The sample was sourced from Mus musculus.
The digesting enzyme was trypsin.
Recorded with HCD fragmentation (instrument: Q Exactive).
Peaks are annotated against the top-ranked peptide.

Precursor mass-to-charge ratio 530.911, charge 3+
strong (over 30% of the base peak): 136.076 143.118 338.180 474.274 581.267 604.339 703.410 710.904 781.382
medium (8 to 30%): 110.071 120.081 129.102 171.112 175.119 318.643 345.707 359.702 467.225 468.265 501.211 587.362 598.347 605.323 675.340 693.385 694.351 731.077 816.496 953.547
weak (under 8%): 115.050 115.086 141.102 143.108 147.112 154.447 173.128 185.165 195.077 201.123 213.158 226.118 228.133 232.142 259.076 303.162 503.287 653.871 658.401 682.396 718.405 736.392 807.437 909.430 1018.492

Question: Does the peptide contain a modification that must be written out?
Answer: Yes - oxidation on M2 and a diglycine remnant of ubiquitin on K3.

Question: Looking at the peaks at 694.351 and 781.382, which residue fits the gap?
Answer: Difference 87.031, in line with serine (S) (residue mass 87.032).

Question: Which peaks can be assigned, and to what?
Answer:
y1 +R: 175.12
y2 +Y: 338.18
y3 +E: 467.23
y4 +N: 581.27
y5 +L: 694.35
y6 +S: 781.38
b2-H2O: 259.08
b3-H2O: 501.21
imm. Y: 136.08

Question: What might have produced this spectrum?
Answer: EM[Oxidation]K[GG]YQSLNEYR, near certain